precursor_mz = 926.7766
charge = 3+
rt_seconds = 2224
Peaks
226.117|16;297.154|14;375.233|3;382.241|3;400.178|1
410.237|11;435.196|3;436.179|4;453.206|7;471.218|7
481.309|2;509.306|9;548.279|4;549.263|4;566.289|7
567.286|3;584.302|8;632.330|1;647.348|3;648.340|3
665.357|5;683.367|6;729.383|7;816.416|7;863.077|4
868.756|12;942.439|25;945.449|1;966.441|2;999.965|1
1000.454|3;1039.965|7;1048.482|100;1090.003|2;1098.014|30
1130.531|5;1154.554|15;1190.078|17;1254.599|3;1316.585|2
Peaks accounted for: y21^2+ at 1048.482 | y22^2+ at 1098.014 | y19^2+ at 942.439 | y24^2+ at 1190.078 | internal-PQ at 226.117 | y23^2+ at 1154.554 | internal-PQA at 297.154 | y26^3+ at 868.756 | internal-PQAL at 410.237 | internal-PQALV at 509.306 | b6 at 584.302 | b5 at 471.218 | y21-NH3^2+ at 1039.965 | b6-H2O at 566.289 | b5-H2O at 453.206 | y7 at 729.383 | y8 at 816.416 | b7 at 683.367 | b7-H2O at 665.357 | y12 at 1130.531 | y3 at 375.233 | y14 at 1316.585 | y9 at 945.449 | b4 at 400.178 | y6 at 632.330 | y20^2+ at 999.965
Sequence: SSPQALVPN[+0.9840]GRQPEGEGGAESPGAESLR, strong, 90%
Molecular formula: C114H184N36O45
Precursor error: -4.9 ppm
Intensity explained: 88%
Backbone bonds with an ion: 14 of 27
Protein match: Transmembrane protein 79 (TMEM79, Q9BSE2)
Taxon: Homo sapiens
Precursor neutral mass: 2777.308 Da
Residues whose order the peaks leave open: P3-Q4, G10-E14, G15-E16, G17-A19, G23-E25, S26-R28

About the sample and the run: The sample was prepared from Homo sapiens. Protein digestion was performed with trypsin. Precursor fragmentation: HCD.